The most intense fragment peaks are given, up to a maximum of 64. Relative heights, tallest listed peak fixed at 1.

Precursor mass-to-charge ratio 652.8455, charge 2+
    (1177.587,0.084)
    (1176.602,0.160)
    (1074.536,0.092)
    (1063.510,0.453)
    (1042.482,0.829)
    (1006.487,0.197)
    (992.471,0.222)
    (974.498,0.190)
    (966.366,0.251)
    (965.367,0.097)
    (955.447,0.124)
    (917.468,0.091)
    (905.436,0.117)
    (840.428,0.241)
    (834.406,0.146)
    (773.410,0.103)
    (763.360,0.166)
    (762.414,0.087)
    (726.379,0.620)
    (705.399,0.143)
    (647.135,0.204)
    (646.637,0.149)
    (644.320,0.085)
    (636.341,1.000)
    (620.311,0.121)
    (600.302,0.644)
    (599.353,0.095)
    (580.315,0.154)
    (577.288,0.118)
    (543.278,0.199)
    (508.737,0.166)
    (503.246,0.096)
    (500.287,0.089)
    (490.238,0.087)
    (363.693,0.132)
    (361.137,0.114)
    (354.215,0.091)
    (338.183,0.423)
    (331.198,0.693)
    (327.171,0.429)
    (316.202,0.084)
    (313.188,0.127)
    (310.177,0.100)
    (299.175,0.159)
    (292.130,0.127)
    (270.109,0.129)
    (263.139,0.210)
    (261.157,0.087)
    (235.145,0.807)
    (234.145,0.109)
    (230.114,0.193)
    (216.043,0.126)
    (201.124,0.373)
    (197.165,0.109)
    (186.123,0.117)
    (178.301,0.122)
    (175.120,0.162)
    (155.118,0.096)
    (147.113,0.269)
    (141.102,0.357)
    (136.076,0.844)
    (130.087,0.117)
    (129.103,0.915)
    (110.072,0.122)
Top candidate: KLASAAYPD(+57.02)PSK
ID confidence: 90%
Precursor mass error: -0.6 ppm
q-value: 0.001
Protein: Tyrosine--tRNA ligase, cytoplasmic (YARS1, P54577)
Organism: Homo sapiens
Measured neutral mass: 1303.676 Da
Order not fixed by the main ion series: none
What each peak is:
129.103 → y1-H2O
130.087 → y1-NH3
136.076 → imm Y
147.113 → y1
230.114 → internal-ASA
234.145 → y2
313.188 → y3-H2O
331.198 → y3
503.246 → y4
600.302 → y5
705.399 → b7
763.360 → y6
834.406 → y7
905.436 → y8
974.498 → b9
992.471 → y9
1063.510 → y10
1176.602 → y11

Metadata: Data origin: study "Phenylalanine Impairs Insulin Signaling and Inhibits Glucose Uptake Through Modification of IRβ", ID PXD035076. The sample was prepared from Homo sapiens. The study asks whether phenylalanine impairs insulin signalling by modifying the insulin receptor. FLAG-tagged insulin receptor was expressed in HepG2 cells grown without or with methyl-phenylalanine, immunoprecipitated and analysed by LC-MS/MS to detect phenylalanylation of lysine 1057/1079 of the receptor beta chain. Digestion enzyme: trypsin. Data were collected with HCD fragmentation on Orbitrap Fusion Lumos.